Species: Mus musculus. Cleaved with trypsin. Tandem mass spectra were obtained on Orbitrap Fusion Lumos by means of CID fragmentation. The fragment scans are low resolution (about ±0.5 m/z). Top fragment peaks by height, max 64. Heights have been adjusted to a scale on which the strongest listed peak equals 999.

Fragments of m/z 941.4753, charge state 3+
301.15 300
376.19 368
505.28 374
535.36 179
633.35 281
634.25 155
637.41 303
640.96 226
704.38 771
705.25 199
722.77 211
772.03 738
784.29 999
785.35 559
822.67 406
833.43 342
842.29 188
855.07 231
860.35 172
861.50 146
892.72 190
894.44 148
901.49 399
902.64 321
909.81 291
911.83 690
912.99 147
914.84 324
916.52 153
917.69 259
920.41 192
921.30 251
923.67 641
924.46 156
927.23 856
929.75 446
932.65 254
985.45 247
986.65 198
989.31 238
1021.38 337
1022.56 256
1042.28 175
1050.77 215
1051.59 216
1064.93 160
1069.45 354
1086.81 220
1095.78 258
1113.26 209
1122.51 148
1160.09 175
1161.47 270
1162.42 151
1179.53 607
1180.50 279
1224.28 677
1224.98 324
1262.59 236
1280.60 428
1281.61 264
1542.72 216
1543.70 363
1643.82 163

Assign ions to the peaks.
| m/z | ion |
|---|---|
| 784.29 | b6 |
| 704.38 | y4 |
| 772.03 | b14^2+ |
| 1224.28 | b23^2+ |
| 1179.53 | y9 |
| 785.35 | b6 13C |
| 1280.60 | y10 |
| 822.67 | b15^2+ |
| 901.49 | b17^2+ |
| 505.28 | y2 |
| 376.19 | y1 |
| 1069.45 | b9 |
| 833.43 | y5 |
| 1021.38 | y7 |
| 637.41 | b5 |
| 301.15 | b1 |
| 633.35 | y3 |
| 1180.50 | y9 13C |
| 1161.47 | y9-H2O |
| 1281.61 | y10 13C |
| 1095.78 | b21^2+ |
| 1022.56 | y7 13C |
| 1262.59 | y10-H2O |
| 640.96 | y10^2+ |
| 1542.72 | b14 |
| 722.77 | b13^2+ |
| 705.25 | y4 13C |
| 535.36 | b9^2+ |
| 1643.82 | b15 |
| 634.25 | y3 13C |
| 916.52 | y6-H2O |
| 1162.42 | y9-H2O 13C |
| 1122.51 | y8 |

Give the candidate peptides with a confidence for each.
(tmt)-APPAAM(ox)PSTSTEGVTGTSTEAQEK(tmt)
Match probability: 99%

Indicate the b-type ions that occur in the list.
b1, b5, b6, b9, b13, b14, b15, b17, b21 and b23.